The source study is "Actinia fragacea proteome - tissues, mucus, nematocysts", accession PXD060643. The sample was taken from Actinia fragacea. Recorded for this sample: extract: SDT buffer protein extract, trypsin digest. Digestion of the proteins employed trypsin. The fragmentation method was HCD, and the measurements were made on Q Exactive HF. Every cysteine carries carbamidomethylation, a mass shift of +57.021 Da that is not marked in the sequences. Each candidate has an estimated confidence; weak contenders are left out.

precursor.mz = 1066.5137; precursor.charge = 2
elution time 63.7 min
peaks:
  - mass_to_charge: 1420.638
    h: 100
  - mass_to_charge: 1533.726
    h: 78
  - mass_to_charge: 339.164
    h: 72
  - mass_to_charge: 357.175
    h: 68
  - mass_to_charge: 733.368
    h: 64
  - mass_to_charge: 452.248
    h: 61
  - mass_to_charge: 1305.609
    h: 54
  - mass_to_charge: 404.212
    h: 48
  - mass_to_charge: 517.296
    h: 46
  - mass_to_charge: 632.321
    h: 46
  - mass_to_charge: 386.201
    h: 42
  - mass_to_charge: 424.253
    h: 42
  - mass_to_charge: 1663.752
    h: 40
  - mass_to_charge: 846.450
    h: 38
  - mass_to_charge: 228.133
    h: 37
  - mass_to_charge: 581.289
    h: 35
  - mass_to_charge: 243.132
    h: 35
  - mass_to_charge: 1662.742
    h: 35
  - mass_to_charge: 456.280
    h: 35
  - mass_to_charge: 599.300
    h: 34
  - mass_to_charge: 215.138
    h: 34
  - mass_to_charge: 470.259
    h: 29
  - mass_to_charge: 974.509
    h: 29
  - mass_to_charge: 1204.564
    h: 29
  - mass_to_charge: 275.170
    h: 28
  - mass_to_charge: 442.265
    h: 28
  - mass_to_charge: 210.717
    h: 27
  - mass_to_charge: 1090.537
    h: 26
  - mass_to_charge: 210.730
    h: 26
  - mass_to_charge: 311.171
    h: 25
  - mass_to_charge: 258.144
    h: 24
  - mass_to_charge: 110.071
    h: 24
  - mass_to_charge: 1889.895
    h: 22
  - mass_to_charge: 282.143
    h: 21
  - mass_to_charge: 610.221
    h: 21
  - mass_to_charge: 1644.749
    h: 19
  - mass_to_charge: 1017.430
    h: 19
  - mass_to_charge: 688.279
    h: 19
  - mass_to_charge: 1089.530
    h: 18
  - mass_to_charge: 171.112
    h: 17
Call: ELGGLELDTDDQLTN[Deamidated]IEQK (prob. 0.99)
Modifications: deamidation on N15; Calculated mass: 2131.0168 Da; Precursor mass error: -1.9 ppm; Cleavages seen: 15 of 18; From protein: Tropomyosin-2-like (LOC116287308, A0A6P8H2K8); Protein positions: 92-110; Precursor neutral mass: 2131.013 Da; Order not fixed by the main ion series: E1-L2, Q18-K19
Interpreted peaks: y2+ 275.17, y3+ 404.21, y4+ 517.30, y5+ 632.32, y6+ 733.37, y7+ 846.45, y8+ 974.51, y9+ 1089.53, y10+ 1204.56, y11+ 1305.61, y12+ 1420.64, y13+ 1533.73, y17+ 1889.90, b2+ 243.13, b4+ 357.18, b5+ 470.26, b6+ 599.30, y2-NH3+ 258.14, y3-H2O+ 386.20, y14-H2O+ 1644.75, b3-H2O+ 282.14, b4-H2O+ 339.16, b5-H2O+ 452.25, b6-H2O+ 581.29, a2+ 215.14, a5+ 442.27, int. LG 171.11, int. LGG 228.13